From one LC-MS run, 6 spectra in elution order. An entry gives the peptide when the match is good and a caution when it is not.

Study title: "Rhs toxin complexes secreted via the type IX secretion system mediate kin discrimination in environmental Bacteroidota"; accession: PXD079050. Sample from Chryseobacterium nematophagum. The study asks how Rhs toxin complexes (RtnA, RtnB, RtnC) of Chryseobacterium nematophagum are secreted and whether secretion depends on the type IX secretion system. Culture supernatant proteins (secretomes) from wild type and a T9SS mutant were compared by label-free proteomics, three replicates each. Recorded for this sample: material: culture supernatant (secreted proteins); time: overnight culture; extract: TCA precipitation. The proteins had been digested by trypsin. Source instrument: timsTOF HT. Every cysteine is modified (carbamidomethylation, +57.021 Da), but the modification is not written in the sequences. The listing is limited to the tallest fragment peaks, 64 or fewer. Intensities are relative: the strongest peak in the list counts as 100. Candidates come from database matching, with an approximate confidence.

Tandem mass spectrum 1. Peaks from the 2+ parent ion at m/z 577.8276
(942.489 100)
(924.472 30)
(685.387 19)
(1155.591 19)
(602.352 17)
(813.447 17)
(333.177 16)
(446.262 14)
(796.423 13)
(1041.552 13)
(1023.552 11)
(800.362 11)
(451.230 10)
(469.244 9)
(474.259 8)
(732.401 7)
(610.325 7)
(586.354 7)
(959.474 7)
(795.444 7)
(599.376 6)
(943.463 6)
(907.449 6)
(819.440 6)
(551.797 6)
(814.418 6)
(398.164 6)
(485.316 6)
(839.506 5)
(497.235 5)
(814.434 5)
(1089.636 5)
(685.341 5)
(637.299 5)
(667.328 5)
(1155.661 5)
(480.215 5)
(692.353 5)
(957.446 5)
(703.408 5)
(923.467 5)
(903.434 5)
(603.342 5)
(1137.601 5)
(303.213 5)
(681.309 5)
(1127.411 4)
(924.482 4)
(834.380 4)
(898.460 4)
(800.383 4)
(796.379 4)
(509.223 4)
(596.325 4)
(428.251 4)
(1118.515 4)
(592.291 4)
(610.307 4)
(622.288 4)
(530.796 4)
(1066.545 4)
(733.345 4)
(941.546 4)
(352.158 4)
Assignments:
| m/z | ion |
|---|---|
| 333.177 | y3 |
| 398.164 | internal EQT[Dehydrated]G |
| 428.251 | y4-H2O |
| 446.262 | y4 |
| 602.352 | y6 |
| 610.325 | b6 |
| 685.387 | y7 |
| 795.444 | y8-H2O |
| 796.423 | y8-NH3 |
| 813.447 | y8 |
| 924.482 | y9-H2O |
| 942.489 | y9 |
| 1023.552 | y10-H2O |
| 1041.552 | y10 |
Top candidate: LVEQT[Dehydrated]GVIGEK (probable, 90%)
Modifications: dehydration on T5 | Theoretical neutral mass: 1153.6343 Da | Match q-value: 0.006

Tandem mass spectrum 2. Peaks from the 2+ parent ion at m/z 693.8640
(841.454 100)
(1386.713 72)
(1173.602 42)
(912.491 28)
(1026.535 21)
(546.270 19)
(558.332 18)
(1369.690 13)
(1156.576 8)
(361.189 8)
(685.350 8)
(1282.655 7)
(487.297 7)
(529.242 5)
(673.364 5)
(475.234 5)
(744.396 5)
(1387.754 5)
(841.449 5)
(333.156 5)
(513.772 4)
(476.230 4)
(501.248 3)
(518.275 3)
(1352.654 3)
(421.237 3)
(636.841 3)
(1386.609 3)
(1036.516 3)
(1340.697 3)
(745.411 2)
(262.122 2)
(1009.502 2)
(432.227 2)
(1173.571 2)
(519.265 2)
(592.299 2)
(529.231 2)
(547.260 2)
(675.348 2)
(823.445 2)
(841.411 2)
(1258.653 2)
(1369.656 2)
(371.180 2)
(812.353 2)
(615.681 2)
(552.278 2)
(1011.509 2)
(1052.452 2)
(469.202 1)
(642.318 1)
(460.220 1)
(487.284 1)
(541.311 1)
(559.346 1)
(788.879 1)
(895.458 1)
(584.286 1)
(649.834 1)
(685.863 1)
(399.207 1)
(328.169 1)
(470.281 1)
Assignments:
| m/z | ion |
|---|---|
| 333.156 | internal FNA |
| 361.189 | b3 |
| 421.237 | y8++ |
| 432.227 | internal VFNA |
| 470.281 | y4-NH3 |
| 475.234 | b4 |
| 487.297 | y4 |
| 513.772 | y10++ |
| 518.275 | a5 |
| 529.242 | b5-NH3 |
| 541.311 | y5-NH3 |
| 546.270 | b5 |
| 558.332 | y5 |
| 636.841 | y12++ |
| 673.364 | y6 |
| 685.350 | prec-NH3++ |
| 744.396 | y7 |
| 812.353 | b8-NH3 |
| 823.445 | y8-H2O |
| 841.454 | y8 |
| 895.458 | y9-NH3 |
| 912.491 | y9 |
| 1009.502 | y10-NH3 |
| 1026.535 | y10 |
| 1156.576 | y11-NH3 |
| 1173.602 | y11 |
| 1386.713 | prec |
Top candidate: NVFNAPADAPSKR (secure, 99%)
Modifications: none | Theoretical neutral mass: 1385.7052 Da | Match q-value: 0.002

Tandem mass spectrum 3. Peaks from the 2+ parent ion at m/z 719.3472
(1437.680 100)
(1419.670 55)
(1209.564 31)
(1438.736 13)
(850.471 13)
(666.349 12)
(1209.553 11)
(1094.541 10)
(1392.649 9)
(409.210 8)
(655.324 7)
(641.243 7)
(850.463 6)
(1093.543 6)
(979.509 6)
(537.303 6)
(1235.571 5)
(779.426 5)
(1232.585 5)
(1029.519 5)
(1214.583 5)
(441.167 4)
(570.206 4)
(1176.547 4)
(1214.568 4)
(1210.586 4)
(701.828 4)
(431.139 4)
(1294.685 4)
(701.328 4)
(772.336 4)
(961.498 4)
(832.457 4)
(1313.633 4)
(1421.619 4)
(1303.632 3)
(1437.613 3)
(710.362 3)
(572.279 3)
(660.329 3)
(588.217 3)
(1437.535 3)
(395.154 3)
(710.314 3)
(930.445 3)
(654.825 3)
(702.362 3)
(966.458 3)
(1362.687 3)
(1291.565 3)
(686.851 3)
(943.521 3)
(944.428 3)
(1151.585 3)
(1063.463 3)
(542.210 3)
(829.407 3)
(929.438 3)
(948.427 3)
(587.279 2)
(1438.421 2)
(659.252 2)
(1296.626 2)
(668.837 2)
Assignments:
| m/z | ion |
|---|---|
| 409.210 | y3 |
| 431.139 | internal DDEA |
| 441.167 | b4-H2O |
| 537.303 | y4 |
| 570.206 | b5-H2O |
| 588.217 | b5 |
| 641.243 | b6-H2O |
| 654.825 | y11++ |
| 659.252 | b6 |
| 666.349 | y5 |
| 772.336 | b7 |
| 779.426 | y6 |
| 832.457 | y7-H2O |
| 850.471 | y7 |
| 961.498 | y8-H2O |
| 979.509 | y8 |
| 1094.541 | y9 |
| 1176.547 | b10 |
| 1209.564 | y10 |
| 1291.565 | b11 |
| 1437.680 | prec |
Top candidate: EVDDEALEKFDK (secure, 99%)
Modifications: none | Theoretical neutral mass: 1436.6671 Da | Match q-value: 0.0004

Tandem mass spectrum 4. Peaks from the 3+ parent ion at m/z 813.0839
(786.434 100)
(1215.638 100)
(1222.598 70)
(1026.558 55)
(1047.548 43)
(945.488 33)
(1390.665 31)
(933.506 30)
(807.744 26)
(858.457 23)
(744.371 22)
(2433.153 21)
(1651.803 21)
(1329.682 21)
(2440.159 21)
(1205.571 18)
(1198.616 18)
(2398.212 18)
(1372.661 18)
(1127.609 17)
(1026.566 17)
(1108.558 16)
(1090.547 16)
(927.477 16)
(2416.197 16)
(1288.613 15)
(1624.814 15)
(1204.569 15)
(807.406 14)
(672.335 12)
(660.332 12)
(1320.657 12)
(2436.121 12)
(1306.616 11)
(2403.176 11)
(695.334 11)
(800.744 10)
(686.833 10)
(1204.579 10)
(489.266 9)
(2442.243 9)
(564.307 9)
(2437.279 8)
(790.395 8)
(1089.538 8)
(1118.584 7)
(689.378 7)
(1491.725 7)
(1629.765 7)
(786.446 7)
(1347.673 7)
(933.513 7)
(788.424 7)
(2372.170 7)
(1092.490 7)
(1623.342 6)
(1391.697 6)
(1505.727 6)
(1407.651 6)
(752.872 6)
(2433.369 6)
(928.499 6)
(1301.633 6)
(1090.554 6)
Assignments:
| m/z | ion |
|---|---|
| 489.266 | y4 |
| 660.332 | b12++ |
| 686.833 | b13-H2O++ |
| 689.378 | y6 |
| 752.872 | b14++ |
| 786.434 | y7 |
| 790.395 | y14++ |
| 807.406 | prec-NH3+++ |
| 807.744 | prec-NH3+++ isotope |
| 858.457 | b8 |
| 927.477 | b9-H2O |
| 933.506 | y8 |
| 945.488 | b9 |
| 1047.548 | y9 |
| 1090.547 | b10-H2O |
| 1108.558 | b10 |
| 1118.584 | y10 |
| 1198.616 | y11-NH3 |
| 1204.579 | b11-H2O |
| 1205.571 | b11-NH3 |
| 1215.638 | y11 |
| 1222.598 | b11 |
| 1301.633 | b12-H2O |
| 1329.682 | y12 |
| 1372.661 | b13-H2O |
| 1651.803 | b15 |
Top candidate: KSQ[Deamidated]TIDALSYNPANFPTVNVEK (favoured, 80%)

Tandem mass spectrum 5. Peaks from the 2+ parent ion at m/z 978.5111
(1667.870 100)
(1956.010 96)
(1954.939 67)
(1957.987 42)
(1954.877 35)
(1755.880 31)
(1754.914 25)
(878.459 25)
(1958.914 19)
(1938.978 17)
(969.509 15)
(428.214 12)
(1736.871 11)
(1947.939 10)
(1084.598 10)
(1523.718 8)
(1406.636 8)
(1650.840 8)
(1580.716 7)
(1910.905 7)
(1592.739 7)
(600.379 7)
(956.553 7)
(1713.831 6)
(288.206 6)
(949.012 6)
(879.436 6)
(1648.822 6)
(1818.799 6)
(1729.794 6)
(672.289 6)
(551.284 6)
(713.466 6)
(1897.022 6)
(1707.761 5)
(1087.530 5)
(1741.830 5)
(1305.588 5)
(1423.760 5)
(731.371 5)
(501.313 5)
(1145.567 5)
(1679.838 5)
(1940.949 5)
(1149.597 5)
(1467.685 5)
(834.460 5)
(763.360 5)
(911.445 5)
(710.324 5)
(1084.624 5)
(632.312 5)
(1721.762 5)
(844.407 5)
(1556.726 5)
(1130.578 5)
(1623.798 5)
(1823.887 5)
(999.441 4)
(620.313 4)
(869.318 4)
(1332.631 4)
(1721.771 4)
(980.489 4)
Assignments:
| m/z | ion |
|---|---|
| 288.206 | y2 |
| 501.313 | y4 |
| 600.379 | y5 |
| 672.289 | b7 |
| 713.466 | y6 |
| 878.459 | y16++ |
| 956.553 | y8 |
| 969.509 | prec-H2O++ |
| 1084.624 | y9 |
| 1650.840 | y15-H2O |
| 1755.880 | y16 |
| 1956.010 | prec |
Top candidate: SLSPDGN[Deamidated]SIQNEIVNVIR (uncertain, 55%); SLSPDGNSIQNEIVNVIR as its M+1 isotope (outside chance, 5%)
Deamidation and a 13C precursor both add about 1 Da.

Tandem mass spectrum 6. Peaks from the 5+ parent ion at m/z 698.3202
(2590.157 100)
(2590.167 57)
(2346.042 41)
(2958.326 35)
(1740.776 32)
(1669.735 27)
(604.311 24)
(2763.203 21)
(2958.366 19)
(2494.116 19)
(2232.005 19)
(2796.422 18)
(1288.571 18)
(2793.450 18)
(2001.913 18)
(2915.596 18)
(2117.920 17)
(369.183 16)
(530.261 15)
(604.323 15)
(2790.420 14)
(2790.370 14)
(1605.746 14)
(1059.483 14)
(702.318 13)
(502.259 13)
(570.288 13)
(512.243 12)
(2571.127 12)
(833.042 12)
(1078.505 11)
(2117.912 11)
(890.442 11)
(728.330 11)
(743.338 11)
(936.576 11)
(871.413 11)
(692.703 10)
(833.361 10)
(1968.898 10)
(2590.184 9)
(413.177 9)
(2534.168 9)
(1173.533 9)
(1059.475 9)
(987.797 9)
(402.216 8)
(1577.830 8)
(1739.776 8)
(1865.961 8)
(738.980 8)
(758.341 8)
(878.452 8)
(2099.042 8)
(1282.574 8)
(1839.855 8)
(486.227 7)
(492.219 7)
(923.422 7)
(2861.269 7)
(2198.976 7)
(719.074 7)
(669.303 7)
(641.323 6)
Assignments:
| m/z | ion |
|---|---|
| 512.243 | b7-H2O |
| 530.261 | b7 |
| 702.318 | y12++ |
| 1059.475 | y18++ |
| 1078.505 | y9 |
| 1173.533 | y20++ |
| 1669.735 | y14 |
| 1740.776 | y15 |
| 1839.855 | y16 |
| 2117.920 | y18 |
| 2346.042 | y20 |
| 2590.157 | y22 |
| 2861.269 | y25 |
| 2958.326 | y26 |
Top candidate: GVTGSGAPVGDPFDIDYVAHEMGHQ[Deamidated]FGANHTFR (uncertain, 55%); GVTGSGAPVGDPFDIDYVAHEMGHQFGAN[Deamidated]HTFR (outside chance, 30%)
Too few site-determining ions to place the modification firmly.